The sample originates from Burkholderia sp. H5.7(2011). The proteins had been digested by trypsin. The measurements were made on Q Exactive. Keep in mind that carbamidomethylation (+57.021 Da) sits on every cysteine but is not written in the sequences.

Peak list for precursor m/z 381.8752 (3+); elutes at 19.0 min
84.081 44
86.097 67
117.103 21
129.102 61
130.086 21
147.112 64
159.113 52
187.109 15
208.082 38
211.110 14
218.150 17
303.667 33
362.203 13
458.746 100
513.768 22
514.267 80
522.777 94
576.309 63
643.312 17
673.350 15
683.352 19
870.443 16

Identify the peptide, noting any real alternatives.
VQSRPVDGSAK, almost certain, 99%

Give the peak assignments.
y1 +K	147.112
y2 +A	218.150
y4 +GS	362.203
y7 +PVD	673.350
y9(2+) +SR	458.746
y10(2+) +Q	522.777
y1-18	129.102
y1-17	130.086
y10-18(2+)	513.768
y10-17(2+)	514.267
b2-17	211.110
imm(K-17)	84.081